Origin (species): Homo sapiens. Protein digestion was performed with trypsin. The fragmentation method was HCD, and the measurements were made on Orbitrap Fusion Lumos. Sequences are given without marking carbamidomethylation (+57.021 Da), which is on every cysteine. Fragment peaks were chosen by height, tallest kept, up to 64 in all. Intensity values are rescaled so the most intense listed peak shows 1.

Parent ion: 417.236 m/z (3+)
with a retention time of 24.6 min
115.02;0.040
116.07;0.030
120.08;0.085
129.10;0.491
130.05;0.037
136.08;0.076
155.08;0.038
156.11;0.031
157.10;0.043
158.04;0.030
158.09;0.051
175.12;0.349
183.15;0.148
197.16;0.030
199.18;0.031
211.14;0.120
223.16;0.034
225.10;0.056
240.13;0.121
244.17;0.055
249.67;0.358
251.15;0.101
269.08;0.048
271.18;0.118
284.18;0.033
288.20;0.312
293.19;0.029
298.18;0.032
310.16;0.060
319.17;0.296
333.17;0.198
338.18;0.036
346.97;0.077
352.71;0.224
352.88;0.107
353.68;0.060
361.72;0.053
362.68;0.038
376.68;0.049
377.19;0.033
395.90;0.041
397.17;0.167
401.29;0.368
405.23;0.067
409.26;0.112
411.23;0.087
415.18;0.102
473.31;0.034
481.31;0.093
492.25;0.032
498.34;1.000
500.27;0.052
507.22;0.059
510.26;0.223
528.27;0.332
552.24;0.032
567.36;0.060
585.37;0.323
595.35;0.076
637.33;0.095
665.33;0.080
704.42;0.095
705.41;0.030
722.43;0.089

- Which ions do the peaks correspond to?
  y1 175.12, y2 288.20, y3 401.29, y4 498.34, y4++ 249.67, y5 585.37, y5++ 293.19, y6 722.43, y6++ 361.72, b1 158.04, b3 415.18, b4 528.27, b5 665.33, b5++ 333.17, b6++ 376.68, y1-NH3 158.09, y2-NH3 271.18, y4-NH3 481.31, y5-H2O 567.36, y5-H2O++ 284.18, y6-H2O 704.42, y6-H2O++ 352.71, y7-H2O++ 409.26, y8-H2O++ 473.31, b2-H2O 269.08, b3-H2O 397.17, b4-H2O 510.26, a1 130.05, a4 500.27, a5 637.33, precursor-H2O+++ 411.23, int(PI-CO) 183.15, int(PI) 211.14, int(IH-CO) 223.16, int(HS) 225.10, int(IH) 251.15, int(SPI) 298.18, int(IHS) 338.18

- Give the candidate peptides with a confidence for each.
  (+27.99)-EEKIHSPIIR
ID confidence: 90%